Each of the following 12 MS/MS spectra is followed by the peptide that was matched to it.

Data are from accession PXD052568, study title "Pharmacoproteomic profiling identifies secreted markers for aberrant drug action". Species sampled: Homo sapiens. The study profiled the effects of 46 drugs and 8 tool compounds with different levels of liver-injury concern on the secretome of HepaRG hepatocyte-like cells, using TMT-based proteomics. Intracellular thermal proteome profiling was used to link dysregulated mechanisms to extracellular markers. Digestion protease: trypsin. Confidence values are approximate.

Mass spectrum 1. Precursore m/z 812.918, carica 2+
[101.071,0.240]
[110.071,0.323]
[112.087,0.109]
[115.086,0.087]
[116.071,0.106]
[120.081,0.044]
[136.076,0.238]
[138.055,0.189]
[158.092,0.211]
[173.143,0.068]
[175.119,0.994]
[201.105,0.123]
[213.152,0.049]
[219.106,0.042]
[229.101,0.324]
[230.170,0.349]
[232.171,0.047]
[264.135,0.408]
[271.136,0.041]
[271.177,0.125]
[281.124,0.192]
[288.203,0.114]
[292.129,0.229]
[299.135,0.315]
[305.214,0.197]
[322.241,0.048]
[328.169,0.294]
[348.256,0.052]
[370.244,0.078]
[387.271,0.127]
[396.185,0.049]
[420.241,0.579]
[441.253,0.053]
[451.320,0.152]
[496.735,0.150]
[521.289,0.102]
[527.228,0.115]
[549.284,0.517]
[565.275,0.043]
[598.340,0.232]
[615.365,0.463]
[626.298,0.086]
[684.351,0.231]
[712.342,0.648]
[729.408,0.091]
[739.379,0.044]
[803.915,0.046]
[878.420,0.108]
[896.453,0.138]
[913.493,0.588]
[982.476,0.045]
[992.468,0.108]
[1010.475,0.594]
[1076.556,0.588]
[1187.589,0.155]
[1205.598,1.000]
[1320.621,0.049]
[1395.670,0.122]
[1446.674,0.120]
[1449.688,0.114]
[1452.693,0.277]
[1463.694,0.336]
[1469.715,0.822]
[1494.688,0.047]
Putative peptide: (tmtpro)-DEYPSNPMVLR - 0.99
Mods: a TMTpro tag on the N-terminus; Organism: Homo sapiens
Annotated peaks:
m/z 112.09: immonium R-NH3
m/z 136.08: immonium Y
m/z 158.09: y1-NH3
m/z 175.12: y1
m/z 201.11: int. PM-CO
m/z 229.10: int. PM
m/z 271.18: y2-NH3
m/z 281.12: int. PSN-H2O
m/z 288.20: y2
m/z 299.14: int. PSN
m/z 305.21: cleaved tag
m/z 328.17: int. PMV
m/z 370.24: y3-NH3
m/z 387.27: y3
m/z 396.19: int. PSNP
m/z 420.24: b1
m/z 441.25: int. PMVL
m/z 521.29: a2
m/z 527.23: int. PSNPM
m/z 549.28: b2
m/z 598.34: y5-NH3
m/z 615.37: y5
m/z 626.30: int. PSNPMV
m/z 684.35: a3
m/z 712.34: b3
m/z 729.41: y6
m/z 803.92: precursor-H2O++
m/z 878.42: b5-H2O
m/z 913.49: y8
m/z 982.48: a6
m/z 992.47: b6-H2O
m/z 1010.48: b6
m/z 1076.56: y9
m/z 1187.59: y10-H2O
m/z 1205.60: y10
m/z 1320.62: b9-NH3

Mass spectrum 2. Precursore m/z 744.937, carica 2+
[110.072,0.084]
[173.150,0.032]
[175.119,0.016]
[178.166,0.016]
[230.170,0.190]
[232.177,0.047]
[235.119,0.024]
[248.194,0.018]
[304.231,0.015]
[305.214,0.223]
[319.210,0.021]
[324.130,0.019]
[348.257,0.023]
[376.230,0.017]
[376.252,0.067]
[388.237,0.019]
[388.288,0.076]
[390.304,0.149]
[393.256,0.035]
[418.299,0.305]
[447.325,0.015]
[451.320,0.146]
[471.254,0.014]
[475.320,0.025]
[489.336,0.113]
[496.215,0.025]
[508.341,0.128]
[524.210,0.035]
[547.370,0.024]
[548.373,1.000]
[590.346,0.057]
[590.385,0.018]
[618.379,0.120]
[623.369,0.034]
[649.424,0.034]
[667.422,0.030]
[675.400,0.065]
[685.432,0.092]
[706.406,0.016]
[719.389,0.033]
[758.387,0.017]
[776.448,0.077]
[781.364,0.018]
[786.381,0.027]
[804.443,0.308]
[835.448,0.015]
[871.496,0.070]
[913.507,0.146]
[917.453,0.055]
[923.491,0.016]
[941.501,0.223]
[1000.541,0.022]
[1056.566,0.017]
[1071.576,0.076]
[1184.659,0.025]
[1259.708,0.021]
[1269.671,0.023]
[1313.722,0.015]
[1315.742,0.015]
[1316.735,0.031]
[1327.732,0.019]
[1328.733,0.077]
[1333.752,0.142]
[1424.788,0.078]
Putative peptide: (tmtpro)-IAEGEHPK(tmtpro) - 0.99
Mods: a TMTpro tag on the N-terminus and a TMTpro tag on K8; Organism: Homo sapiens
Annotated peaks:
m/z 110.07: immonium H
m/z 235.12: int. HP
m/z 305.21: cleaved tag
m/z 324.13: int. GEH
m/z 390.30: a1
m/z 418.30: b1
m/z 451.32: y1
m/z 471.25: b6++
m/z 489.34: b2
m/z 548.37: y2
m/z 590.39: a3
m/z 618.38: b3
m/z 667.42: y3-H2O
m/z 675.40: b4
m/z 685.43: y3
m/z 776.45: a5
m/z 804.44: b5
m/z 871.50: y5
m/z 913.51: a6
m/z 923.49: b6-H2O
m/z 941.50: b6
m/z 1000.54: y6
m/z 1071.58: y7

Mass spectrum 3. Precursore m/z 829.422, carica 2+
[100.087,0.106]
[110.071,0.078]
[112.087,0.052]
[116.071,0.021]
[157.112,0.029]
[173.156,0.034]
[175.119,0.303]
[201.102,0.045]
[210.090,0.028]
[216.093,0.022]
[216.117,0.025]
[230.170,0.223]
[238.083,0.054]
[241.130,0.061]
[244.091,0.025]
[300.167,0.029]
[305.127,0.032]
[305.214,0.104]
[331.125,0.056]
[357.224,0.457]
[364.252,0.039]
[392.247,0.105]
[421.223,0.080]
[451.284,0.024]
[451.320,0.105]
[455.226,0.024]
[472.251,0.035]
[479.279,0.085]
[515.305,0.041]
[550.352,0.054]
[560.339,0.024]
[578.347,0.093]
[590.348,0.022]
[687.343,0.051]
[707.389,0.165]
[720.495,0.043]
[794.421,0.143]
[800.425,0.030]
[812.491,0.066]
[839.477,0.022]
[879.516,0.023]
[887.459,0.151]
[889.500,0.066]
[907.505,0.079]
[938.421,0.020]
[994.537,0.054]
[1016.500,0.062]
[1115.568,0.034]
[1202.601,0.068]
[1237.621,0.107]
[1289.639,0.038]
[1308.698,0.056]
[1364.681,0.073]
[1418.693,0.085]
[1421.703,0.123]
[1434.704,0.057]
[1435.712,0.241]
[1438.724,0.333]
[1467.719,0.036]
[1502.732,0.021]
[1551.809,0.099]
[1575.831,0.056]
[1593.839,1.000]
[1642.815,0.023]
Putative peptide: (tmtpro)-SSVESLSQDVM(ox)R - 0.99
Mods: a TMTpro tag on the N-terminus and oxidation on M11; Organism: Homo sapiens
Annotated peaks:
m/z 112.09: immonium R-NH3
m/z 175.12: y1
m/z 305.13: y2-NH3
m/z 305.21: cleaved tag
m/z 331.13: int. SQD
m/z 357.22: y3-CH4SO
m/z 364.25: a1
m/z 392.25: b1
m/z 421.22: y3
m/z 451.28: a2
m/z 472.25: y4-CH4SO
m/z 479.28: b2
m/z 550.35: a3
m/z 560.34: b3-H2O
m/z 578.35: b3
m/z 687.34: y6-CH4SO
m/z 707.39: b4
m/z 794.42: b5
m/z 800.43: y7-CH4SO
m/z 879.52: a6
m/z 887.46: y8-CH4SO
m/z 889.50: b6-H2O
m/z 907.51: b6
m/z 994.54: b7
m/z 1016.50: y9-CH4SO
m/z 1115.57: y10-CH4SO
m/z 1202.60: y11-CH4SO
m/z 1237.62: b9

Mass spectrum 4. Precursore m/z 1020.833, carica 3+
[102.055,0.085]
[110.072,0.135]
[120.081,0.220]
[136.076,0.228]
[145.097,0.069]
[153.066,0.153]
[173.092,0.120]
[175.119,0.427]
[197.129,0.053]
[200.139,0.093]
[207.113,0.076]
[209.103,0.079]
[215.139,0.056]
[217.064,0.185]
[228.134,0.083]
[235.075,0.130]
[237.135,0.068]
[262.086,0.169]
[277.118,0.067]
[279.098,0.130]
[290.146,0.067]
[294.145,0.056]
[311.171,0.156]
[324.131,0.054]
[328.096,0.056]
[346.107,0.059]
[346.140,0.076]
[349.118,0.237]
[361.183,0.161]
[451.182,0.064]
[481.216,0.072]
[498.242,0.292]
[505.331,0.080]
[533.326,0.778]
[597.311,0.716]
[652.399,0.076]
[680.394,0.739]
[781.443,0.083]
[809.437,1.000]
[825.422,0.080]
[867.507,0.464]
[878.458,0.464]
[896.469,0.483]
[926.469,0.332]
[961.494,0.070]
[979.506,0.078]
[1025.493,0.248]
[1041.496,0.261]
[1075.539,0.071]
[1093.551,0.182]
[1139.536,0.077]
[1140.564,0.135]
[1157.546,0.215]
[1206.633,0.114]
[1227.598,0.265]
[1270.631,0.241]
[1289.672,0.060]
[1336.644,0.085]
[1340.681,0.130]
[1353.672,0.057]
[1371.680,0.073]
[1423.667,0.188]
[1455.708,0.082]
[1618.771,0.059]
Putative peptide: (tmtpro)-EVFESM(ox)NLTAYDLSVDTLDVHADR - 0.99
Mods: a TMTpro tag on the N-terminus and oxidation on M6; Organism: Homo sapiens
Annotated peaks:
m/z 102.06: immonium E
m/z 110.07: immonium H
m/z 120.08: immonium F
m/z 136.08: immonium Y
m/z 145.10: int. TA-CO
m/z 173.09: int. TA
m/z 175.12: y1
m/z 197.13: int. LT-H2O
m/z 200.14: int. NL-CO
m/z 209.10: int. HA
m/z 215.14: int. LT
m/z 217.06: int. SM(ox)-H2O
m/z 228.13: int. NL
m/z 235.08: int. SM(ox)
m/z 237.14: int. VH
m/z 262.09: int. M(ox)N
m/z 277.12: int. FE
m/z 279.10: int. YD
m/z 290.15: y2
m/z 324.13: int. HAD
m/z 349.12: int. SM(ox)N
m/z 361.18: y3
m/z 451.18: int. TAYD
m/z 481.22: y4-NH3
m/z 498.24: y4
m/z 505.33: a2
m/z 533.33: b2
m/z 597.31: y5
m/z 652.40: a3
m/z 680.39: b3
m/z 781.44: a4
m/z 809.44: b4
m/z 825.42: y7
m/z 878.46: b5-H2O
m/z 896.47: b5
m/z 926.47: y8
m/z 979.51: b6-CH4SO
m/z 1025.49: b6-H2O
m/z 1041.50: y9
m/z 1093.55: b7-CH4SO
m/z 1139.54: b7-H2O
m/z 1140.56: y10
m/z 1157.55: b7
m/z 1206.63: b8-CH4SO
m/z 1227.60: y11
m/z 1270.63: b8
m/z 1340.68: y12
m/z 1353.67: b9-H2O
m/z 1371.68: b9
m/z 1455.71: y13
m/z 1618.77: y14

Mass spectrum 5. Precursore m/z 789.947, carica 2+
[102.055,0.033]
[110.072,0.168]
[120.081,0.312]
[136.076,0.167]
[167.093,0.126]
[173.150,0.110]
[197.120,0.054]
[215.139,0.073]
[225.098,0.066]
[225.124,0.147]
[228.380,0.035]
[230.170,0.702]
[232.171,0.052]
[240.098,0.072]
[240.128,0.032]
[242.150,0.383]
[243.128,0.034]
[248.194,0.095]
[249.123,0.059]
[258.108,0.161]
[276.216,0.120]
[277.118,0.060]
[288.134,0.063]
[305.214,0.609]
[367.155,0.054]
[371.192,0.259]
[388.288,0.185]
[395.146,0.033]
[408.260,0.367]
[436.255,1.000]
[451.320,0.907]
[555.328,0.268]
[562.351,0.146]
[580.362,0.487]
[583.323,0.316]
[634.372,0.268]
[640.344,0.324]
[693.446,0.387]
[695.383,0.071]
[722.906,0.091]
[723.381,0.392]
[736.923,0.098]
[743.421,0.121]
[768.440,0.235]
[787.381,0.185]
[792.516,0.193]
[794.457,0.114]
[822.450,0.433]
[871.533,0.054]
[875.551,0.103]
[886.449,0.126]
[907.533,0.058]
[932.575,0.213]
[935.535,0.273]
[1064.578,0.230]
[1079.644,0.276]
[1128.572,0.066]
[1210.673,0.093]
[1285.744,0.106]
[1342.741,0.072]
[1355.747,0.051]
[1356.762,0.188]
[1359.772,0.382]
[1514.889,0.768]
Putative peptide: (tmtpro)-MFGM(ox)VLEK(tmtpro) - 0.99
Mods: a TMTpro tag on the N-terminus, oxidation on M4 and a TMTpro tag on K8; Organism: Homo sapiens
Annotated peaks:
m/z 102.06: immonium E
m/z 120.08: immonium F
m/z 305.21: cleaved tag
m/z 408.26: a1
m/z 436.26: b1
m/z 451.32: y1
m/z 555.33: a2
m/z 562.35: y2-H2O
m/z 580.36: y2
m/z 583.32: b2
m/z 640.34: b3
m/z 693.45: y3
m/z 723.38: b4-CH4SO
m/z 787.38: b4
m/z 792.52: y4
m/z 822.45: b5-CH4SO
m/z 875.55: y5-CH4SO
m/z 886.45: b5
m/z 932.58: y6-CH4SO
m/z 935.54: b6-CH4SO
m/z 1064.58: b7-CH4SO
m/z 1079.64: y7-CH4SO
m/z 1128.57: b7

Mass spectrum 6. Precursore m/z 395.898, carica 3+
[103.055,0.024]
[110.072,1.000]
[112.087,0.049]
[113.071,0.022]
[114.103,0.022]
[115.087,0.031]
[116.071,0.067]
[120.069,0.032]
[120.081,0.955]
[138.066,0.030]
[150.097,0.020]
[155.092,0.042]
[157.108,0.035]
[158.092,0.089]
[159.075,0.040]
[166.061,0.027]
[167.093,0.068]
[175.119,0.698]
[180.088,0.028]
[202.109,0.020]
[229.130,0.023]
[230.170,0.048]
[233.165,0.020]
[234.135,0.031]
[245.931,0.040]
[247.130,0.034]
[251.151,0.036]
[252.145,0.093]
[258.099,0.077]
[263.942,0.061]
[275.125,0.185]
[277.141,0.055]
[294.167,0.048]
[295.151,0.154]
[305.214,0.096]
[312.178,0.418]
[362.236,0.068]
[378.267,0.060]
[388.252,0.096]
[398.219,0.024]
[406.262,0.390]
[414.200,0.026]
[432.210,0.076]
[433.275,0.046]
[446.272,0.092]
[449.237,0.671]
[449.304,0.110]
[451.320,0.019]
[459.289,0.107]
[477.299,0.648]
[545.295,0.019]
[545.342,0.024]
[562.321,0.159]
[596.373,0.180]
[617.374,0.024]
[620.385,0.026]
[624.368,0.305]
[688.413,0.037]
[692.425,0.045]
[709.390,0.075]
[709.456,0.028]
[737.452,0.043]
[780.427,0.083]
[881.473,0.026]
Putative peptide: (tmtpro)-TAFIHHR - 0.99
Mods: a TMTpro tag on the N-terminus; Organism: Homo sapiens
Annotated peaks:
m/z 110.07: immonium H
m/z 112.09: immonium R-NH3
m/z 120.08: immonium F
m/z 157.11: y1-H2O
m/z 158.09: y1-NH3
m/z 175.12: y1
m/z 247.13: int. HH-CO
m/z 251.15: int. IH
m/z 275.13: int. HH
m/z 294.17: y2-H2O
m/z 295.15: y2-NH3
m/z 305.21: cleaved tag
m/z 312.18: y2
m/z 378.27: a1
m/z 398.22: int. FIH
m/z 406.26: b1
m/z 432.21: y3-NH3
m/z 449.24: y3
m/z 449.30: a2
m/z 459.29: b2-H2O
m/z 477.30: b2
m/z 545.30: y4-NH3
m/z 562.32: y4
m/z 596.37: a3
m/z 624.37: b3
m/z 709.39: y5
m/z 709.46: a4
m/z 737.45: b4
m/z 780.43: y6

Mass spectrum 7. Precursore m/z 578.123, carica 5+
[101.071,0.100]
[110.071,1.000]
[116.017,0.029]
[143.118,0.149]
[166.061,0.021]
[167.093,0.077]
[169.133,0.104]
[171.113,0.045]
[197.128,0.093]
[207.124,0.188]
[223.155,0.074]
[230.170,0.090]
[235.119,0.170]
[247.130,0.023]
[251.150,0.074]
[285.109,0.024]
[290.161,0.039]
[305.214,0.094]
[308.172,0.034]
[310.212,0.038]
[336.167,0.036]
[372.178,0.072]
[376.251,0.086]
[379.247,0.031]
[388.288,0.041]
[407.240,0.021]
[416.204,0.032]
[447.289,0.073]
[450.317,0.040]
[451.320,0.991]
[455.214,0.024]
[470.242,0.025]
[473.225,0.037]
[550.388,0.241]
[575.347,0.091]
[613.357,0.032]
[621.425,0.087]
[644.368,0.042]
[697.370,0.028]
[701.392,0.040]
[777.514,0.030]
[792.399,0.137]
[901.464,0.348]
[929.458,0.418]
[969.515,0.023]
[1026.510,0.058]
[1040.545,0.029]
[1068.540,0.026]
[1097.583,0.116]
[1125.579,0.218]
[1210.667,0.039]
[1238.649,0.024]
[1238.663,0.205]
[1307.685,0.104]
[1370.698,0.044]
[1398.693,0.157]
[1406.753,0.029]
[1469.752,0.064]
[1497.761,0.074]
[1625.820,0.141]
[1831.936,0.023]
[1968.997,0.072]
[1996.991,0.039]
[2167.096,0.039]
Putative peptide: (tmtpro)-AAQC(cam)GHPVLC(cam)VQPHHIGVAVK(tmtpro) - 0.99
Mods: a TMTpro tag on the N-terminus, carbamidomethylation on C4, carbamidomethylation on C10 and a TMTpro tag on K21; Organism: Homo sapiens
Annotated peaks:
m/z 101.07: immonium Q
m/z 110.07: immonium H
m/z 143.12: int. IG-CO
m/z 169.13: int. PV-CO
m/z 171.11: int. IG
m/z 197.13: int. PV
m/z 207.12: int. HP-CO
m/z 223.16: int. HI-CO
m/z 235.12: int. HP
m/z 251.15: int. HI
m/z 305.21: cleaved tag
m/z 308.17: int. HIG
m/z 310.21: int. PVL
m/z 372.18: int. PHH
m/z 376.25: b1
m/z 407.24: int. HIGV
m/z 447.29: b2
m/z 451.32: y1
m/z 470.24: int. PVLC(cam)
m/z 550.39: y2
m/z 575.35: b3
m/z 621.43: y3
m/z 697.37: int. PVLC(cam)VQ
m/z 777.51: y5
m/z 792.40: b5
m/z 901.46: a6
m/z 929.46: b6
m/z 1026.51: b7
m/z 1097.58: a8
m/z 1125.58: b8
m/z 1210.67: a9
m/z 1238.66: b9
m/z 1370.70: a10
m/z 1398.69: b10
m/z 1497.76: b11
m/z 1625.82: b12
m/z 1969.00: a15
m/z 1996.99: b15
m/z 2167.10: b17

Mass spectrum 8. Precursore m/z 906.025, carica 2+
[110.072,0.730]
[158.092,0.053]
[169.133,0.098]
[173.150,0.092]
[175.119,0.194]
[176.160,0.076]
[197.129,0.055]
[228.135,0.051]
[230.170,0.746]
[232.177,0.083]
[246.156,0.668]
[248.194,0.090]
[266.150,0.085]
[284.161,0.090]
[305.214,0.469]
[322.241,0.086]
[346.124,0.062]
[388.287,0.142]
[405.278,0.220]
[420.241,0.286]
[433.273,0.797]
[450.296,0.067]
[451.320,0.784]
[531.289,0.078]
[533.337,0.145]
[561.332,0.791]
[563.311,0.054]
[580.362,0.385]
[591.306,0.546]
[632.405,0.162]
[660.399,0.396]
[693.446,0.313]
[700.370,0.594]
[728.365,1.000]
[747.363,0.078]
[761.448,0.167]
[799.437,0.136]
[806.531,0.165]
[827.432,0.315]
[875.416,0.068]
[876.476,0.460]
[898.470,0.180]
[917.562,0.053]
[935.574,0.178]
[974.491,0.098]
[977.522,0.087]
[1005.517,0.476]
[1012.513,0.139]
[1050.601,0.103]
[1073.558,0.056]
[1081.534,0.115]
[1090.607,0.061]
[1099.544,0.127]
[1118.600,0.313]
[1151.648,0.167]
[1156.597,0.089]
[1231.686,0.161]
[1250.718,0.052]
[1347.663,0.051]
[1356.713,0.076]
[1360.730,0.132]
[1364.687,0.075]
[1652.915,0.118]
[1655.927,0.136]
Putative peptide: (tmtpro)-QQVTDELLEK(tmtpro) - 0.99
Mods: a TMTpro tag on the N-terminus and a TMTpro tag on K10; Organism: Homo sapiens
Annotated peaks:
m/z 228.14: int. QV
m/z 305.21: cleaved tag
m/z 346.12: int. TDE
m/z 405.28: a1
m/z 433.27: b1
m/z 451.32: y1
m/z 533.34: a2
m/z 561.33: b2
m/z 580.36: y2
m/z 632.41: a3
m/z 660.40: b3
m/z 693.45: y3
m/z 761.45: b4
m/z 806.53: y4
m/z 876.48: b5
m/z 917.56: y5-H2O
m/z 935.57: y5
m/z 977.52: a6
m/z 1005.52: b6
m/z 1050.60: y6
m/z 1090.61: a7
m/z 1118.60: b7
m/z 1151.65: y7
m/z 1231.69: b8
m/z 1250.72: y8
m/z 1360.73: b9

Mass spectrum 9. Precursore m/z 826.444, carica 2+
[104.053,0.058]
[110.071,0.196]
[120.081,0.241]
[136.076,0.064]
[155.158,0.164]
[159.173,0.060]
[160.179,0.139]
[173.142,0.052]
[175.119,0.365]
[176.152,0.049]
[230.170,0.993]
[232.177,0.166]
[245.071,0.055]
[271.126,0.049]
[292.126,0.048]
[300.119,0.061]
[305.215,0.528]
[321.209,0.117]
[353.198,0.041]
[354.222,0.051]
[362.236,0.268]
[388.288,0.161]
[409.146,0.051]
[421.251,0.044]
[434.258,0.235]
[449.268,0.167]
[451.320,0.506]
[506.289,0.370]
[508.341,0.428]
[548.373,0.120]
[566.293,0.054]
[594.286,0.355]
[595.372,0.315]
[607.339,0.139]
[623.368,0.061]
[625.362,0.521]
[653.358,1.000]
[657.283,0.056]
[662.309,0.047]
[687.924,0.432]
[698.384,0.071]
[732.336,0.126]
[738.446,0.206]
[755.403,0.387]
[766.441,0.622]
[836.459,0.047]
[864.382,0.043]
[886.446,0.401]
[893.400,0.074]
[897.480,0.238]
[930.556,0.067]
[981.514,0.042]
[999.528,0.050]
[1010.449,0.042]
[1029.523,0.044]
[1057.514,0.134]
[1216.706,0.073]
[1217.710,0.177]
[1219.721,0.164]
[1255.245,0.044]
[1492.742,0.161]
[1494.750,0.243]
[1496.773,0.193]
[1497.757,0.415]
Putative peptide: (tmtpro)-GSGFIMC(cam)SGK(tmtpro) - 0.99
Mods: a TMTpro tag on the N-terminus, carbamidomethylation on C7 and a TMTpro tag on K10; Organism: Homo sapiens
Annotated peaks:
m/z 104.05: immonium M
m/z 120.08: immonium F
m/z 305.22: cleaved tag
m/z 362.24: b1
m/z 449.27: b2
m/z 451.32: y1
m/z 506.29: b3
m/z 508.34: y2
m/z 595.37: y3
m/z 625.36: a4
m/z 653.36: b4
m/z 738.45: a5
m/z 755.40: y4
m/z 766.44: b5
m/z 886.45: y5
m/z 897.48: b6
m/z 981.51: y6-H2O
m/z 999.53: y6
m/z 1029.52: a7
m/z 1057.51: b7

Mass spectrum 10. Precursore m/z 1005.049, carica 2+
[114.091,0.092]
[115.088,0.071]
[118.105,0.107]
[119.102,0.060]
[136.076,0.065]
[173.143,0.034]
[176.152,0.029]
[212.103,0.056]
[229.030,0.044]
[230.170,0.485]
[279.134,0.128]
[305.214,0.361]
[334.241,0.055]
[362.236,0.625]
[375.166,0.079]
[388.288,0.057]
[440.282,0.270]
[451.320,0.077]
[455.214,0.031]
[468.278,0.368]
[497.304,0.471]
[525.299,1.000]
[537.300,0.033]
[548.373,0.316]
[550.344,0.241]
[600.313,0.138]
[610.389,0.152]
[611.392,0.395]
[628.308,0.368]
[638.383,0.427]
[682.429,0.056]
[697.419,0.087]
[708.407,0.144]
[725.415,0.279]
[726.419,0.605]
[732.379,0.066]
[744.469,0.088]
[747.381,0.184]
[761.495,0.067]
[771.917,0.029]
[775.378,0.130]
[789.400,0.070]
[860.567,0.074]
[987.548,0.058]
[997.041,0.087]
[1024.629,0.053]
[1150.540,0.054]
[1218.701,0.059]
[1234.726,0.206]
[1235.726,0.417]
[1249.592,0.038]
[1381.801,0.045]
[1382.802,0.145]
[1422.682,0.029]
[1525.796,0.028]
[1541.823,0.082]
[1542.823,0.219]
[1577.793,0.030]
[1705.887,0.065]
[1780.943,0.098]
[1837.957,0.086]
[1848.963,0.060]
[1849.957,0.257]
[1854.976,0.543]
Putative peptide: (tmtpro)-YC(cam)FPNYVGRPK(tmtpro) - 0.99
Mods: a TMTpro tag on the N-terminus, carbamidomethylation on C2 and a TMTpro tag on K11
Annotated peaks:
m/z 136.08: immonium Y
m/z 305.21: cleaved tag
m/z 375.17: int. PNY
m/z 440.28: a1
m/z 451.32: y1
m/z 468.28: b1
m/z 548.37: y2
m/z 600.31: a2
m/z 628.31: b2
m/z 744.47: y4-NH3
m/z 747.38: a3
m/z 761.50: y4
m/z 775.38: b3
m/z 860.57: y5
m/z 1234.73: y8
m/z 1381.80: y9
m/z 1541.82: y10

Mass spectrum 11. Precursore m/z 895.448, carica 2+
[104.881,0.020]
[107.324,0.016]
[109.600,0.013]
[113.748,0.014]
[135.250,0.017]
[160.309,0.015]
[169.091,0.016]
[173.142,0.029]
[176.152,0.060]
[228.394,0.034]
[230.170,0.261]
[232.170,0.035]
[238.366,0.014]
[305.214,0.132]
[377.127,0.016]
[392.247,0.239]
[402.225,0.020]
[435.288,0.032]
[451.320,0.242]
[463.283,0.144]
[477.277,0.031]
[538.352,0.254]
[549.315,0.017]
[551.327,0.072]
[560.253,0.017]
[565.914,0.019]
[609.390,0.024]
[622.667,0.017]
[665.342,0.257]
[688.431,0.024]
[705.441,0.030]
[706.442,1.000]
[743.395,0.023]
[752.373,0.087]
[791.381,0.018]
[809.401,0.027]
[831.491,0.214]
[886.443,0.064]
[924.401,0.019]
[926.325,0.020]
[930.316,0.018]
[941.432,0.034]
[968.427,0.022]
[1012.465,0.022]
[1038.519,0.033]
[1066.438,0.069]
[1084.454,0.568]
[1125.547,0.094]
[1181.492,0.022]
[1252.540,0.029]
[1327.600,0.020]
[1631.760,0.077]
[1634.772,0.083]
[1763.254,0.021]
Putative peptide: (tmtpro)-SASDSGC(cam)DPASK(tmtpro) - 0.99
Mods: a TMTpro tag on the N-terminus, carbamidomethylation on C7 and a TMTpro tag on K12; Organism: Homo sapiens
Annotated peaks:
m/z 305.21: cleaved tag
m/z 392.25: b1
m/z 435.29: a2
m/z 451.32: y1
m/z 463.28: b2
m/z 538.35: y2
m/z 609.39: y3
m/z 665.34: b4
m/z 688.43: y4-H2O
m/z 706.44: y4
m/z 752.37: b5
m/z 791.38: b6-H2O
m/z 809.40: b6
m/z 886.44: precursor-H2O++
m/z 1038.52: y7
m/z 1066.44: b8-H2O
m/z 1084.45: b8
m/z 1125.55: y8
m/z 1252.54: b10
m/z 1327.60: y10

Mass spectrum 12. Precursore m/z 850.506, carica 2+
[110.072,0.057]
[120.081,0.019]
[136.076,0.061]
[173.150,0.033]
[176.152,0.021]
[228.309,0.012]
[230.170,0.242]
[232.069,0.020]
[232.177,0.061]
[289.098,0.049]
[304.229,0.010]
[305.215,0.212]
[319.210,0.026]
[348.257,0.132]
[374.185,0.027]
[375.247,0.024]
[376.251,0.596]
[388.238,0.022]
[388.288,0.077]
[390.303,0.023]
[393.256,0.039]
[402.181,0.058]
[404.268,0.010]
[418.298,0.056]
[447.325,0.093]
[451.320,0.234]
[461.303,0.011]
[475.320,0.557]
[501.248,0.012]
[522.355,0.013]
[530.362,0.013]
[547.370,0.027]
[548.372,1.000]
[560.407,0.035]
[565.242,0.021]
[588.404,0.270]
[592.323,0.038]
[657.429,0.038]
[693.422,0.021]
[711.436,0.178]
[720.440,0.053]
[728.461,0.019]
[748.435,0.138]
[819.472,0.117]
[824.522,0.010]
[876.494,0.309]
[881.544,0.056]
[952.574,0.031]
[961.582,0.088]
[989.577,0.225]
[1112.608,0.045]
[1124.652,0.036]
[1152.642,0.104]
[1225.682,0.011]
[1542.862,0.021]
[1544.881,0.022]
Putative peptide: (tmtpro)-AVIC(cam)AGLYPK(tmtpro) - 0.99
Mods: a TMTpro tag on the N-terminus, carbamidomethylation on C4 and a TMTpro tag on K10; Organism: Homo sapiens
Annotated peaks:
m/z 136.08: immonium Y
m/z 289.10: int. C(cam)AG
m/z 305.22: cleaved tag
m/z 348.26: a1
m/z 376.25: b1
m/z 402.18: int. IC(cam)AG
m/z 447.33: a2
m/z 451.32: y1
m/z 475.32: b2
m/z 530.36: y2-H2O
m/z 548.37: y2
m/z 560.41: a3
m/z 588.40: b3
m/z 693.42: y3-H2O
m/z 711.44: y3
m/z 720.44: a4
m/z 748.44: b4
m/z 819.47: b5
m/z 824.52: y4
m/z 876.49: b6
m/z 881.54: y5
m/z 952.57: y6
m/z 961.58: a7
m/z 989.58: b7
m/z 1112.61: y7
m/z 1124.65: a8
m/z 1152.64: b8